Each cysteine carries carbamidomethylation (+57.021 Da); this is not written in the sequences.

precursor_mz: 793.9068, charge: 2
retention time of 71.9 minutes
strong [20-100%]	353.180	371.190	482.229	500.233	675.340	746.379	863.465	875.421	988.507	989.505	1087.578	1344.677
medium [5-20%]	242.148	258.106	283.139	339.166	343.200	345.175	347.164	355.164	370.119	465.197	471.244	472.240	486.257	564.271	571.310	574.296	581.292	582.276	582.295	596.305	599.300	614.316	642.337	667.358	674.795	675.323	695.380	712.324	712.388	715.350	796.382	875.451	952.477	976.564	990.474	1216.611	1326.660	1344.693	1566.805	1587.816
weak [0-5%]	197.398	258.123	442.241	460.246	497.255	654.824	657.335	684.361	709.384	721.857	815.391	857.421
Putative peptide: ELQEVLEATNIGDR
Estimated confidence: 99%
Modified residues: none
Elemental formula: C66H111N19O26
Bonds covered: 10 of 13
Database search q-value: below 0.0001
Observed mass: 1585.799 Da
Residues the ladder does not order: E1-L2, G12-R14
Peaks accounted for:
* 242.148 = internal LQ
* 258.106 = internal QE
* 343.200 = a3
* 347.164 = y3
* 353.180 = b3-H2O
* 371.190 = b3
* 442.241 = y4-H2O
* 460.246 = y4
* 471.244 = internal EVLE
* 472.240 = a4
* 482.229 = b4-H2O
* 500.233 = b4
* 571.310 = a5
* 574.296 = y5
* 581.292 = b5-H2O
* 582.276 = b5-NH3
* 599.300 = b5
* 657.335 = y6-H2O
* 675.340 = y6
* 712.388 = b6
* 746.379 = y7
* 857.421 = y8-H2O
* 875.421 = y8
* 988.507 = y9
* 1087.578 = y10
* 1216.611 = y11
* 1326.660 = y12-H2O
* 1344.677 = y12

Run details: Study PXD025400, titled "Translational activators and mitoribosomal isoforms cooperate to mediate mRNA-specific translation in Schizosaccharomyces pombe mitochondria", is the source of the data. Source species: Schizosaccharomyces pombe 927. Protein digestion was performed with trypsin. Spectrometer: timsTOF Pro.